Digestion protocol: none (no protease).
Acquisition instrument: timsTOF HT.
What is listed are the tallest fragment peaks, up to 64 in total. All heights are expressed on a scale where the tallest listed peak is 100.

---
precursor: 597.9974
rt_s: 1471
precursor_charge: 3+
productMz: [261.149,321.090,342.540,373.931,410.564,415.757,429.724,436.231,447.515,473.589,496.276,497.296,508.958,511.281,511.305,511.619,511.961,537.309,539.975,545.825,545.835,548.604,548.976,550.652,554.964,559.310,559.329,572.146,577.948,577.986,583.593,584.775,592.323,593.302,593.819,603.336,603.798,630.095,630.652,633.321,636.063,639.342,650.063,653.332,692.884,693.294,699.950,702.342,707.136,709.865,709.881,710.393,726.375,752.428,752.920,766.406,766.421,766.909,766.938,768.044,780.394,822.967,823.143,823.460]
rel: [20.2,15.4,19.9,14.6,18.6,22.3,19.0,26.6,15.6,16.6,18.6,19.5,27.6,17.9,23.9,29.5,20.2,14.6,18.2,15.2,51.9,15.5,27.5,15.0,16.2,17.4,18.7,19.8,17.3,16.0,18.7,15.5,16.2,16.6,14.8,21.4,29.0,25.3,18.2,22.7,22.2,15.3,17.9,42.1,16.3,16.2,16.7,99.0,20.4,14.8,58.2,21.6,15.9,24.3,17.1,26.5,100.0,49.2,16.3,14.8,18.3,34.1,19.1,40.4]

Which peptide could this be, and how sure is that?
SRLTEDPNHRVLLLE
Estimated probability: 0.99

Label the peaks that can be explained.
261.15 [y2]; 497.30 [y8²⁺]; 537.31 [y9-NH3²⁺]; 545.83 [y9²⁺]; 592.32 [p-NH3³⁺]; 603.34 [y10²⁺]; 603.80 [b10²⁺]; 653.33 [b11²⁺]; 702.34 [b6]; 709.87 [y12-NH3²⁺]; 709.88 [b12²⁺]; 766.41 [y13-NH3²⁺]; 766.42 [b13²⁺]; 822.97 [b14²⁺]

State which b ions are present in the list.
b6, b10, b11, b12, b13 and b14.

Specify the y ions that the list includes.
y2, y8, y9 and y10.